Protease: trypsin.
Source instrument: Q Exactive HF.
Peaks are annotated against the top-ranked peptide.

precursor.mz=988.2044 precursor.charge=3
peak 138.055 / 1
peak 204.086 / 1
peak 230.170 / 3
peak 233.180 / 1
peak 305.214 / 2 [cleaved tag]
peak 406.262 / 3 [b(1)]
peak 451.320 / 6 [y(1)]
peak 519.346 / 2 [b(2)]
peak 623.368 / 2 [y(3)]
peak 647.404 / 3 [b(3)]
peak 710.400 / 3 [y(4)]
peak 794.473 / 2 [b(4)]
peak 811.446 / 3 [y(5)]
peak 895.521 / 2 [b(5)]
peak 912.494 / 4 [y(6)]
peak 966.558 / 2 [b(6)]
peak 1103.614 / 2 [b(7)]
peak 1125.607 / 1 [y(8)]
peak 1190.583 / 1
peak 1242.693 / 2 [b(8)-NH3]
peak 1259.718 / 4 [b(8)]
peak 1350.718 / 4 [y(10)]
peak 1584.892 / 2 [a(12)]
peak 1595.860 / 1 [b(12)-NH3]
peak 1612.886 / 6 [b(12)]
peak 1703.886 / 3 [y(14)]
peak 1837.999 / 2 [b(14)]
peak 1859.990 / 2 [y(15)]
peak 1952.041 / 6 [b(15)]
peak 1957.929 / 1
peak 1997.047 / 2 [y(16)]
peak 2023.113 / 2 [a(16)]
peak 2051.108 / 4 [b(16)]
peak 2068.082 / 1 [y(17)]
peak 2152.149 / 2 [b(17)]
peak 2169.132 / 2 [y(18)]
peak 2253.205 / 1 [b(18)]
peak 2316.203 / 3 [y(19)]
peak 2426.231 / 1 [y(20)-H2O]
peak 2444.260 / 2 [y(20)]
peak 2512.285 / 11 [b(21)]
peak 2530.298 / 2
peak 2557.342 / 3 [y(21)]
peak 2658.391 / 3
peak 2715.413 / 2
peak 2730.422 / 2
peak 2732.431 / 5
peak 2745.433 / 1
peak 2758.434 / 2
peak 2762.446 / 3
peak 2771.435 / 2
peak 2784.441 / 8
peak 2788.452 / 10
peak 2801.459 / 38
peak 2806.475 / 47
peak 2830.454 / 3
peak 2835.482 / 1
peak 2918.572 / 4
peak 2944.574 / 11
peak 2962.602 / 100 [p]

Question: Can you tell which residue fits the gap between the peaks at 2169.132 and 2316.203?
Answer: A residue mass of 147.068, that of phenylalanine (F), matches the observed gap of 147.071.

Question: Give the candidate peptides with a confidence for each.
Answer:
1) [TMTpro]-TLQFTAHRPAGQPQNVTTSGDK[TMTpro] | 99%

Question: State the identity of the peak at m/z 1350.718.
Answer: The peak at m/z 1350.718 comes from y(10), that is, the last 10 residues (PQNVTTSGDK), charge 1+.

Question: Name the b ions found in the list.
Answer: b1, b2, b3, b4, b5, b6, b7, b8, b12, b14, b15, b16, b17, b18 and b21.

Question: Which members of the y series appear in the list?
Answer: y1, y3, y4, y5, y6, y8, y10, y14, y15, y16, y17, y18, y19, y20 and y21.